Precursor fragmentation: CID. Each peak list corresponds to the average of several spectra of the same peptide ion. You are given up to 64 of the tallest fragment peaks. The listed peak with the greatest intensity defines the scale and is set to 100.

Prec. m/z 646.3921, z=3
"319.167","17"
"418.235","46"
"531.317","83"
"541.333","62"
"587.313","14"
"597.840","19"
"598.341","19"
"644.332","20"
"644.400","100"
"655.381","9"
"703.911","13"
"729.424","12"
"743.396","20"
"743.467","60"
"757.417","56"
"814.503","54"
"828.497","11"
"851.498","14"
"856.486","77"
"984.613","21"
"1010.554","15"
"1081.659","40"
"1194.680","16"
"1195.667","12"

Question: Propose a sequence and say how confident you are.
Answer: {"MKDVIGIVPGLAVILVGSR": "confident, 99%"}

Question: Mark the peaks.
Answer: 319.17 y3; 418.24 y4; 531.32 y5; 644.40 y6; 743.47 y7; 814.50 y8; 984.61 y10; 1081.66 y11; 541.33 y11^2+; 587.31 b5; 644.33 b6; 757.42 b7; 856.49 b8; 1010.55 b10; 1194.68 b12; 597.84 b12^2+; 703.91 b14^2+; 729.42 a7; 828.50 a8; 598.34 b12^2+ isotope; 1195.67 b12 isotope